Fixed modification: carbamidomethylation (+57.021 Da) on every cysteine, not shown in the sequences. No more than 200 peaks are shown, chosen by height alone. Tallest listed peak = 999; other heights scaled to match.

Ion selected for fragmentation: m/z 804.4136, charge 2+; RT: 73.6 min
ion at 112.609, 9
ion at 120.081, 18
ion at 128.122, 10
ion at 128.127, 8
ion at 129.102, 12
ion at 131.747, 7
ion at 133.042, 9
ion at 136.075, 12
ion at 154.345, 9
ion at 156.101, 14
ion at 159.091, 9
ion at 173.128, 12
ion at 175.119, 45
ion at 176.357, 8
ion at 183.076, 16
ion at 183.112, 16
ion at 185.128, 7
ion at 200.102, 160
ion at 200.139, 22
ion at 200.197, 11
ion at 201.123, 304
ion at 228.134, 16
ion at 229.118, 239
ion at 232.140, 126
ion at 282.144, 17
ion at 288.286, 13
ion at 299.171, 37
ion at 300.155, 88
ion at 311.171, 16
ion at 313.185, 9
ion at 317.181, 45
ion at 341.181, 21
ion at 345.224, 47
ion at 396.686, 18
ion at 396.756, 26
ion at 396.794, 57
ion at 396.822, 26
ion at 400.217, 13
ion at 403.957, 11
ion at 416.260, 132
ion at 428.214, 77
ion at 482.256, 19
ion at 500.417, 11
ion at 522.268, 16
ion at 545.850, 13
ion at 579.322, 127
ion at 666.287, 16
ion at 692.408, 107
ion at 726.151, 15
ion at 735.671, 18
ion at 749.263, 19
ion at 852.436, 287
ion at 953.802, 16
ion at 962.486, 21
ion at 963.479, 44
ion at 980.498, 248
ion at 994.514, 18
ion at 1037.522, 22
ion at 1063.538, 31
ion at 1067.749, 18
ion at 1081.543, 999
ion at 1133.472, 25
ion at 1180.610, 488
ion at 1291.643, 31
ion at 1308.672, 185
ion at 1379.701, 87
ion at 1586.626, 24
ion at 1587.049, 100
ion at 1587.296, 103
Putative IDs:
1. DIAQVTQCIYALGR (tentative, 50%)
2. DIAQVTQCLYALGR (tentative, 50%)
I/L variants: identical fragment masses.
What each peak is (first sequence): y1 (175.119) | y2 (232.140) | y3 (345.224) | y4 (416.260) | y5 (579.322) | y6 (692.408) | y7 (852.436) | y8 (980.498) | y9 (1081.543) | y10 (1180.610) | y11 (1308.672) | y12 (1379.701) | b2 (229.118) | b3 (300.155) | b4 (428.214) | y9-H2O (1063.538) | y11-NH3 (1291.643) | b3-H2O (282.144) | a2 (201.123) | a4 (400.217) | internal-IA (185.128) | internal-AQ (200.102) | internal-QV-CO (200.139) | internal-QV (228.134) | internal-AQV (299.171) | internal-IAQ (313.185) | immonium C(cam) (133.042) | immonium Y (136.075)

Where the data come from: Source species: Schistosoma mansoni. Sample details: material: esophageal fragment of adult worm; time: adult, 45 days after mouse infection. Proteins were proteolysed with trypsin. The instrument in this experiment was Q Exactive HF.